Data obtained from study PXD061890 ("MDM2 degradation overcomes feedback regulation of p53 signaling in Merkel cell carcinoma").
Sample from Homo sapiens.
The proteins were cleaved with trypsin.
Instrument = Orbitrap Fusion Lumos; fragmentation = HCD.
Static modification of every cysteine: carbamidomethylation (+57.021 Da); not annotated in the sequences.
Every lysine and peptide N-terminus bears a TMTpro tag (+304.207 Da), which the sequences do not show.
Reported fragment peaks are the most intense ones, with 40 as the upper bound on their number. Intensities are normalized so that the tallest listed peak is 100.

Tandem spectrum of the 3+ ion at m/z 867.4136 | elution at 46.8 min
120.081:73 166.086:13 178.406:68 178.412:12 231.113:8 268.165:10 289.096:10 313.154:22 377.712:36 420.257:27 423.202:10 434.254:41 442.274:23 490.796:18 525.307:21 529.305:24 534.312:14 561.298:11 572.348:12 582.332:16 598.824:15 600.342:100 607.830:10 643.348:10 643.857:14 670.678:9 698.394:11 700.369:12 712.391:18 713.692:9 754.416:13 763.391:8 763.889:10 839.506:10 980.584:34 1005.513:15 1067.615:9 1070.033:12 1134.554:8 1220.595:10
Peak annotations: 166.086 [y1+], 313.154 [y2+], 442.274 [b1+], 529.305 [b2+], 600.342 [b3+], 754.416 [b5+], 377.712 [b5++], 434.254 [b6++], 980.584 [b7+], 490.796 [b7++], 1067.615 [b8+], 534.312 [b8++], 607.830 [b9++], 643.348 [b10++], 700.369 [b11++], 423.202 [y3-H2O+], 582.332 [b3-H2O+], 525.307 [b8-H2O++], 598.824 [b9-H2O++], 763.391 [b13-H2O++], 763.889 [b13-NH3++], 572.348 [a3+], 268.165 [int. PGL], 289.096 [int. CQ], 120.081 [immonium F]
Best match: HSAPGLLSM(+15.99)ANSGPSTNGCQFF (99%)
Modifications: oxidation on M9; Chemical formula: C105[13C]7H171N29[15N]2O36S2; Calculated mass: 2599.2120 Da; Error: +2.7 ppm; Share of listed intensity explained: 70%; From protein: Peptidyl-prolyl cis-trans isomerase H (PPIH, O43447); Position in protein: 104-125; Cleavage: one end was not made by the enzyme; Order not shown by the fragments: P4-G5, S12-Q20